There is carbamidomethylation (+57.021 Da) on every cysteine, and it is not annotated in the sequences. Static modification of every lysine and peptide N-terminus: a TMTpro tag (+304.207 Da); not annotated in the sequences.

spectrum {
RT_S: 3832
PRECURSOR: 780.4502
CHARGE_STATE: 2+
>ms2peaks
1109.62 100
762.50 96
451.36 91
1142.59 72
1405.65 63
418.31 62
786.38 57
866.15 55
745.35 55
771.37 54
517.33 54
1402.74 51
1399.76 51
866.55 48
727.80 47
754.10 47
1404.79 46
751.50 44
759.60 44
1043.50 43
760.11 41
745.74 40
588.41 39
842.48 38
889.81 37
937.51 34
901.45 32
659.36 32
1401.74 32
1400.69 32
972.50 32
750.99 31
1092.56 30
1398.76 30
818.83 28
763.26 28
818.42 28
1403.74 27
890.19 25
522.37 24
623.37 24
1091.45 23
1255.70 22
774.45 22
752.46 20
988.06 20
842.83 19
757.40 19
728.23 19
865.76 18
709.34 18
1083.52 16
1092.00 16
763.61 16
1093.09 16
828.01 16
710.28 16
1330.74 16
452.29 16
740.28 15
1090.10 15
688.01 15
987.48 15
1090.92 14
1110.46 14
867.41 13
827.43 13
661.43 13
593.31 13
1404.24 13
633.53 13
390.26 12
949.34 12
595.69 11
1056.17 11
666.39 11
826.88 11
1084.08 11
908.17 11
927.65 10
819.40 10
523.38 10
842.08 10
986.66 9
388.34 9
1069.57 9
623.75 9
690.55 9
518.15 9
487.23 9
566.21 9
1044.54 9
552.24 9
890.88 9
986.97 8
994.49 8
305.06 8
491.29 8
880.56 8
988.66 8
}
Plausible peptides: {"LVAADYGDK": 0.99}
Modifications: only the fixed ones | Elemental formula: C58[13C]14H116N12[15N]4O21 | Theoretical neutral mass: 1558.8852 Da | Precursor mass error: +0.4 ppm | Matched intensity: 32% | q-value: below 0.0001 | Source protein: Putative secreted solute-binding protein (KY5_6176, A0A291QI87) | Residues the ladder does not order: none
What each peak is:
- 390.26: a1
- 418.31: b1
- 451.36: y1
- 452.29: y1 isotope
- 517.33: b2
- 518.15: b2 isotope
- 522.37: y7^2+
- 566.21: y2
- 588.41: b3
- 623.37: y3
- 659.36: b4
- 771.37: parent-18^2+
- 774.45: b5
- 786.38: y4
- 901.45: y5
- 937.51: b6
- 972.50: y6
- 994.49: b7
- 1043.50: y7
- 1044.54: y7 isotope
- 1109.62: b8
- 1110.46: b8 isotope
- 1142.59: y8

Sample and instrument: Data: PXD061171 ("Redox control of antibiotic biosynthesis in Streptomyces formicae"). Species: Streptomyces formicae. Conditions of this sample: material: whole-cell biomass; medium: SFM agar; time: 5 days growth. Proteins were subjected to digestion with trypsin. The mass spectrometer used was Orbitrap Eclipse, with CID as the fragmentation method. Fragment m/z values are accurate only to about 0.5.